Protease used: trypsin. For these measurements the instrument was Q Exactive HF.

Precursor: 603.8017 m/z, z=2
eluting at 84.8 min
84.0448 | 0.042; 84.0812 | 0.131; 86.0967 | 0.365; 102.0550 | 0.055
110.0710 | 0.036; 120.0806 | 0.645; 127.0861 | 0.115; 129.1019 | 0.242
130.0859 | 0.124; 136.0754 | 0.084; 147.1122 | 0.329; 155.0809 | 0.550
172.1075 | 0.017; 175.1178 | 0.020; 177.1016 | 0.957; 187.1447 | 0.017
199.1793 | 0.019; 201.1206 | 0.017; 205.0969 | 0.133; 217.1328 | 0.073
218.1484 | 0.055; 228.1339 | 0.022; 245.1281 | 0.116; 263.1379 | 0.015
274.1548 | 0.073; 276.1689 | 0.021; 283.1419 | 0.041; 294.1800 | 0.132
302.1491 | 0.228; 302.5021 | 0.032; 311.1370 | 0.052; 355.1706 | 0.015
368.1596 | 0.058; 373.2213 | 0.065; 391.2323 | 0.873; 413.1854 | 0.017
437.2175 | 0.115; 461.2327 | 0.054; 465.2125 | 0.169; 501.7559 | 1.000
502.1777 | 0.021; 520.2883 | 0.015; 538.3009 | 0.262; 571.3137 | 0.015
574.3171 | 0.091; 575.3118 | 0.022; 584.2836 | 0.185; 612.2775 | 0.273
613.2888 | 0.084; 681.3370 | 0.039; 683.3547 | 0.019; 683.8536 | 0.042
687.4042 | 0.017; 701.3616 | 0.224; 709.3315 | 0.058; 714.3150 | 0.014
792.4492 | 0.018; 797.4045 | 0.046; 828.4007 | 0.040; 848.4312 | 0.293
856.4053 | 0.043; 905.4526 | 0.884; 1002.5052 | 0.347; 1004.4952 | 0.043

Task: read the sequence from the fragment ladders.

The precursor at m/z 603.8017, charge 2+, has a neutral mass of 1205.589 Da.

From the C-terminus, the y series, with water plus one proton (19.018) as its origin:
y1 147.1122: +128.0944 = K
y2 294.1800: +147.0678 = F
y3 391.2323: +97.0523 = P
y4 538.3009: +147.0686 = F
y5 701.3616: +163.0607 = Y
y6 848.4312: +147.0696 = F
y7 905.4526: +57.0214 = G
y8 1002.5052: +97.0526 = P
Delta (MH+ - last y): 204.09 = possibly F + G

b ladder as read from the N-terminus, with a proton (1.007) as the base:
b2 205.0969: +204.0896 = possibly F + G
b3 302.1491: +97.0522 = P

These singly charged ions give only part of the sequence: [204.0896 Da]PGFYFPFK.

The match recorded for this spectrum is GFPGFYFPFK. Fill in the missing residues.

Gap 204.0896 -> GF (204.090)
The peptide's calculated mass is 1205.591 Da.

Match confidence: 0.99
Fragment assignments:
ion	m/z
y1 +K	147.1122
y2 +F	294.1800
y3 +P	391.2323
y4 +F	538.3009
y5 +Y	701.3616
y6 +F	848.4312
y7 +G	905.4526
y8 +P	1002.5052
y8²⁺	501.7559
b2 +GF	205.0969
b3 +P	302.1491
y1-H2O	129.1019
y1-NH3	130.0859
y2-H2O	276.1689
y3-H2O	373.2213
y4-H2O	520.2883
a2	177.1016
a3	274.1548
internal PG-CO	127.0861
internal PG	155.0809
internal FP-CO	217.1328
internal FP	245.1281
internal FY-CO	283.1419
internal FY	311.1370
internal GFY	368.1596
internal PGFY	465.2125
internal PGFYF	612.2775
internal PGFYFP	709.3315
immonium K-NH3	84.0812
immonium F	120.0806
immonium Y	136.0754